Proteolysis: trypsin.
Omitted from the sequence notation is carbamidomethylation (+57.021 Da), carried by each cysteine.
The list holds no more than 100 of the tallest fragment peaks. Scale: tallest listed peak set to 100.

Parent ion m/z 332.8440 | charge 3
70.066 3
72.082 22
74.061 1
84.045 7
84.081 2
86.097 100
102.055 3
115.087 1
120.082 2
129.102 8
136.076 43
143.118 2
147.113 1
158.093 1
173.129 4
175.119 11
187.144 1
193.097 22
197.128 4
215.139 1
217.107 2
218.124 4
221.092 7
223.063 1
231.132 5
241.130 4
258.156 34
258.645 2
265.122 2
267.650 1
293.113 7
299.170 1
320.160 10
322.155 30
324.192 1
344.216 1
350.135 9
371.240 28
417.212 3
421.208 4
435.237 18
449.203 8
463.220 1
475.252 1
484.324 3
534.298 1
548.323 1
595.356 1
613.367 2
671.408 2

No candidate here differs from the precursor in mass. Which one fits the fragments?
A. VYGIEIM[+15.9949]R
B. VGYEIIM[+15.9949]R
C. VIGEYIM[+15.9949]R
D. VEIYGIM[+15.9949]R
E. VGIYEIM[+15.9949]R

B fits best. Count of matched b and y ions: 5 for A, 7 for B, 4 for C, 4 for D and 4 for E.

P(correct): 0.98
Annotated peaks: 175.119 y1 | 322.155 y2 | 435.237 y3 | 218.124 y3(2+) | 548.323 y4 | 320.160 b3 | 449.203 b4 | 158.093 y1-NH3 | 258.156 y2-CH4SO | 371.240 y3-CH4SO | 484.324 y4-CH4SO | 613.367 y5-CH4SO | 129.102 a2 | 421.208 a4 | 193.097 internal-GY-CO | 221.092 internal-GY | 293.113 internal-YE | 350.135 internal-GYE | 463.220 internal-GYEI | 72.082 Imm-V | 84.045 Imm-E-H2O | 86.097 Imm-L/I | 102.055 Imm-E | 136.076 Imm-Y